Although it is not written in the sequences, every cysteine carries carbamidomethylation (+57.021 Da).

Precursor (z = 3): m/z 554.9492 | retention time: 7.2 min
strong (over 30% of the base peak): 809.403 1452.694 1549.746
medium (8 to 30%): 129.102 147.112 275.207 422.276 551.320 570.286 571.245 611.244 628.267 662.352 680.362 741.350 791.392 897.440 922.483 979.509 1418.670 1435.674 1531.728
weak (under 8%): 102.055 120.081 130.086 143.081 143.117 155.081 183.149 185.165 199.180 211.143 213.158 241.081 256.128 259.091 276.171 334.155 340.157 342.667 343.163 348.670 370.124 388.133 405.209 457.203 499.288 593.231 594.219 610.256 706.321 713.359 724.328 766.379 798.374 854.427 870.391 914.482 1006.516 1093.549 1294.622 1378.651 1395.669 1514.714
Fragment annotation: 147.112: y1 +K; 275.207: y2 +K; 422.276: y3 +F; 551.320: y4 +E; 680.362: y5 +E; 809.403: y6 +E; 405.209: y6++; 922.483: y7 +L; 979.509: y8 +G; 1093.549: y9 +N; 1294.622: y11 +SN; 1395.669: y12 +T; 1452.694: y13 +G; 1549.746: y14 +P; 211.143: b2 +IP; 570.286: b6; 741.350: b8 +NG; 854.427: b9 +L; 129.102: y1-H2O; 130.086: y1-NH3; 662.352: y5-H2O; 791.392: y6-H2O; 1378.651: y12-NH3; 1435.674: y13-NH3; 1531.728: y14-H2O; 724.328: b8-NH3; 183.149: a2; 713.359: a8; 155.081: internal-PG; 241.081: internal-EE-H2O; 256.128: internal-PGT; 259.091: internal-EE; 276.171: internal-FK; 343.163: internal-PGTS; 370.124: internal-EEE-H2O; 388.133: internal-EEE; 457.203: internal-PGTSN; 571.245: internal-PGTSNN; 102.055: immonium E; 120.081: immonium F
Leading candidate: IPGTSNNGLEEEFKK (prob. 0.99)
PTMs: none
Formula: C72H115N19O26
Calculated mass: 1661.8261 Da
Bonds covered: 13 of 14
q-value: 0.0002
Residues whose order the peaks leave open: S5-N6

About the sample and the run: Sample details: material: cells. The enzyme used for digestion was trypsin. Spectra were acquired on Orbitrap Fusion Lumos.